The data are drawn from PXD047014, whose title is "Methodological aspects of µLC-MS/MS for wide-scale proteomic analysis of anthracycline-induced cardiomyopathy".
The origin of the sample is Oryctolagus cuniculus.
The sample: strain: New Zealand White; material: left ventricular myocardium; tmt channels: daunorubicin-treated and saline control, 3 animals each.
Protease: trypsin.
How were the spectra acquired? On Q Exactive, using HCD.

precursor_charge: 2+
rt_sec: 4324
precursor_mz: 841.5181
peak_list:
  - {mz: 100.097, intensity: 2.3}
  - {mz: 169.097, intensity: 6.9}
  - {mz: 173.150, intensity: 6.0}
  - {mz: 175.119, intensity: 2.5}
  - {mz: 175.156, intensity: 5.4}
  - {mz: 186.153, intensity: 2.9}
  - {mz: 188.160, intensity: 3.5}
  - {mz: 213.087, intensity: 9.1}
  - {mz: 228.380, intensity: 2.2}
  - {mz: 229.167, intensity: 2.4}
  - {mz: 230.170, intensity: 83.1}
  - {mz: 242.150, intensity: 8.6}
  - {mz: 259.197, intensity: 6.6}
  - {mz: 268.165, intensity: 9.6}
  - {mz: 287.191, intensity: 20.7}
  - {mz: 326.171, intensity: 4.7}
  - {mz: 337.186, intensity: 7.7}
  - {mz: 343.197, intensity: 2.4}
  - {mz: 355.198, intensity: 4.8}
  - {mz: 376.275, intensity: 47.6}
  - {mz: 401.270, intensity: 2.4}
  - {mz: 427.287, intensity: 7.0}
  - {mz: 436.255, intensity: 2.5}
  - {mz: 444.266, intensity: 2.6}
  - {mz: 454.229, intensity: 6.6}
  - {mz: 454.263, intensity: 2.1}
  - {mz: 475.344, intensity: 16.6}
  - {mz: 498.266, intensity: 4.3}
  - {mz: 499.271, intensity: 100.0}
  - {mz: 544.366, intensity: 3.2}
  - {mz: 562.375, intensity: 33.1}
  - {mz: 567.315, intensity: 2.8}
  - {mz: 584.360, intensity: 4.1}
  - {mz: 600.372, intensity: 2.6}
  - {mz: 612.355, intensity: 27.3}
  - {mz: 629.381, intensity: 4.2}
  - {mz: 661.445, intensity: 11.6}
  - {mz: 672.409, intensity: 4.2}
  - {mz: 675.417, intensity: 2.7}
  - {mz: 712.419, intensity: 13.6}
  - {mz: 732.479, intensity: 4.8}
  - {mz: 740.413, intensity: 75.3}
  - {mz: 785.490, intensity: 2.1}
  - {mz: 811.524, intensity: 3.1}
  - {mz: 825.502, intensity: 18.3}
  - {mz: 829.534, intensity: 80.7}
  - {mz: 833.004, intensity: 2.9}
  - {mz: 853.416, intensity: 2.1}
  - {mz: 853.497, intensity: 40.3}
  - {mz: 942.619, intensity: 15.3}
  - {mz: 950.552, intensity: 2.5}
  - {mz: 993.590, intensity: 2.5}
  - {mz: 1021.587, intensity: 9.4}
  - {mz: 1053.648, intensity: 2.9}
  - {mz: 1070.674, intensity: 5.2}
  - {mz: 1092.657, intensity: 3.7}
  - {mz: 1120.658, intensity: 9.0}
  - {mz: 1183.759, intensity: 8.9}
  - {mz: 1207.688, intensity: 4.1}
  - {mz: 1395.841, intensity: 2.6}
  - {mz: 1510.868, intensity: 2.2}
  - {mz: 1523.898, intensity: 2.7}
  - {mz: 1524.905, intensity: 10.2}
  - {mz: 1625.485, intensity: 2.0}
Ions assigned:
int PA	169.097
int PD	213.087
intact tag	230.170
int IQ	242.150
a1	259.197
int PAV	268.165
b1	287.191
int PDI	326.171
int PAVS	355.198
y1	376.275
int PDIQ	454.229
int PAVSV	454.263
y2	475.344
b3	499.271
y3-H2O	544.366
y3	562.375
int PDIQL	567.315
a4	584.360
b4	612.355
y4	661.445
a5	712.419
y5	732.479
b5	740.413
y6-H2O	811.524
a6	825.502
y6	829.534
p-NH3++	833.004
b6	853.497
y7	942.619
b7	950.552
a8	993.590
b8	1021.587
y8-NH3	1053.648
y8	1070.674
a9	1092.657
b9	1120.658
y9	1183.759
b10	1207.688
y11	1395.841
Match: [+229.1629]-GPDIQLPAVSVK[+229.1629] [confident, 99%]
Elemental formula: C71[13C]8H134N16[15N]2O21 | Bond coverage: 10 of 11 | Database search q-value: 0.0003 | Residues the ladder does not order: P2-D3